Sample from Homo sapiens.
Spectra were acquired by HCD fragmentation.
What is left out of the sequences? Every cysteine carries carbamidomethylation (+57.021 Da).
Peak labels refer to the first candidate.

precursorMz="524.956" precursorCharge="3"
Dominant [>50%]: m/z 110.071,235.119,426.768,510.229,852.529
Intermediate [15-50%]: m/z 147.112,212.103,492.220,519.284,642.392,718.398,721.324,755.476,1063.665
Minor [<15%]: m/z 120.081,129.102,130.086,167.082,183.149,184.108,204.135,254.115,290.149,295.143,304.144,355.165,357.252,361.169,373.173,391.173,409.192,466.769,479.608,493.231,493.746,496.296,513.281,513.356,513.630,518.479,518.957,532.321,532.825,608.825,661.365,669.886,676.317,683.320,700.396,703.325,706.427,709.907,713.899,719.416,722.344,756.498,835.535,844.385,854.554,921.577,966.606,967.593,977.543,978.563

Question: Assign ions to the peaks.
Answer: 510.229 -> b5; 852.529 -> y7; 110.071 -> imm H; 426.768 -> y7++; 235.119 -> b2; 642.392 -> y5; 492.220 -> b5-H2O; 721.324 -> b7; 212.103 -> PN internal; 718.398 -> y13++; 519.284 -> parent-NH3+++; 755.476 -> y6; 147.112 -> y1; 304.144 -> b6++; 130.086 -> y1-NH3; 361.169 -> b7++; 532.825 -> y9++ isotope; 513.356 -> y4; 129.102 -> y1-H2O; 373.173 -> PSST internal; 532.321 -> y9++; 184.108 -> PN-CO internal; 295.143 -> b6-H2O++; 357.252 -> y3; 706.427 -> PLERPI internal; 661.365 -> y12-NH3++; 391.173 -> b4-H2O

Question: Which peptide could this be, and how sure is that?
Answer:
- HPSSTPNPLERPIK, probability 0.99

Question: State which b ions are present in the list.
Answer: b2, b5, b6 and b7.